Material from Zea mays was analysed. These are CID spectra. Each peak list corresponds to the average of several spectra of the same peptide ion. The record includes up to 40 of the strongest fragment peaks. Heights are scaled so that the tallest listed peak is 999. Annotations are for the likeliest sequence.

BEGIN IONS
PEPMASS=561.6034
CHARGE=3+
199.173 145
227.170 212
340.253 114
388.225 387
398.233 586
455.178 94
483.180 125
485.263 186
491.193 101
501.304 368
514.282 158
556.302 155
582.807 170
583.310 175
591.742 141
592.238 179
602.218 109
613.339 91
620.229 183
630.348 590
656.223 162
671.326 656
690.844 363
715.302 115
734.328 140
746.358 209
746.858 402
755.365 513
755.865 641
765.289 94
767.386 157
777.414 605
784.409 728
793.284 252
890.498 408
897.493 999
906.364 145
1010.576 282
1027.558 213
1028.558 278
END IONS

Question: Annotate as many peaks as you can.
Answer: 388.225 y4, 501.304 y5 +I, 630.348 y6 +E, 777.414 y7 +F, 890.498 y8 +L, 1027.558 y9 +H, 514.282 y9^2, 582.807 y10^2 +H, 690.844 y12^2 +SE, 755.365 y13^2 +E, 656.223 b5, 793.284 b6 +H, 906.364 b7 +L, 591.742 b9^2 +FE, 746.358 y13-H2O^2, 746.858 y13-NH3^2, 765.289 a6, 483.180 int(ESEH), 491.193 int(SEHH), 583.310 y10^2 isotope, 592.238 b9^2 isotope, 755.865 y13^2 isotope

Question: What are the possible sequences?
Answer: [Acetyl]-MESEHHLFEIAAAR [99%]